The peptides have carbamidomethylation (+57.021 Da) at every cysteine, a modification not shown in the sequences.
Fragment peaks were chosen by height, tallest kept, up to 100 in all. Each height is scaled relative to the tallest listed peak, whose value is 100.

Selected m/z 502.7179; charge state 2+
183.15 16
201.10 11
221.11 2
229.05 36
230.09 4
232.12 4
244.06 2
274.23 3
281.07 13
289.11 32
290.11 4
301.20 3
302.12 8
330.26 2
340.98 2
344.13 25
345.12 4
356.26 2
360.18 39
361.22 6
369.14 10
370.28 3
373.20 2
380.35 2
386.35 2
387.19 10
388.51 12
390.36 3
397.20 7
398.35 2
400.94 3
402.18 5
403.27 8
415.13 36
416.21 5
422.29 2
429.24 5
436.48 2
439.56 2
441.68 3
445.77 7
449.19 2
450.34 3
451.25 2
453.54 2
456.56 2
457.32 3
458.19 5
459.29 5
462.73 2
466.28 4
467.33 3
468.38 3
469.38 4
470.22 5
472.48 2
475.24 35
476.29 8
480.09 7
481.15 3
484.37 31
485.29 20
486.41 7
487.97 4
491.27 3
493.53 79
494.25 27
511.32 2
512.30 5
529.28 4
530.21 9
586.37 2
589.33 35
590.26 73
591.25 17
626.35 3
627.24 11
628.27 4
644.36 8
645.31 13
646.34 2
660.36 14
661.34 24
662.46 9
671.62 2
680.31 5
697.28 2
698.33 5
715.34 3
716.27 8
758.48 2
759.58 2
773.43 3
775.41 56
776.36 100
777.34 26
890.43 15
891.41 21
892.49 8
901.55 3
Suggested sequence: LDDAN(+0.98)DAGGR 95%
PTMs: deamidation on N5; Elemental formula: C38H61N13O19; Mass error: +0.6 ppm; Matched intensity: 60%; Backbone bonds with an ion: 8 of 9; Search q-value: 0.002; Protein's organism: Homo sapiens; Precursor neutral mass: 1003.421 Da; Stretches of unproven order: G9-R10
Interpreted peaks: 201.10 a2; 229.05 b2; 232.12 y2; 289.11 y3; 344.13 b3; 360.18 y4; 361.22 y4 isotope; 387.19 a4; 397.20 b4-18; 398.35 b4-18 isotope; 415.13 b4; 416.21 b4 isotope; 457.32 y5-18; 458.19 y5-17; 475.24 y5; 476.29 y5 isotope; 493.53 precursor-18^2; 512.30 b5-18; 530.21 b5; 590.26 y6; 591.25 y6 isotope; 627.24 b6-18; 645.31 b6; 646.34 b6 isotope; 661.34 y7; 662.46 y7 isotope; 698.33 b7-18; 716.27 b7; 776.36 y8; 777.34 y8 isotope; 891.41 y9; 892.49 y9 isotope

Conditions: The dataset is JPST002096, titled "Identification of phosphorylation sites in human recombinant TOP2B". Origin (species): Homo sapiens. Sample details: strain: HEK293 (protein source); material: recombinant deubiquitinated TOP2B protein, gel band; treatment: ERK2 kinase; method: nano C18 LC-MS/MS, LTQ-Orbitrap Velos Pro, CID top-10. Enzyme: trypsin. The fragments were produced by CID. MS2 resolution: low (0.5 m/z tolerance).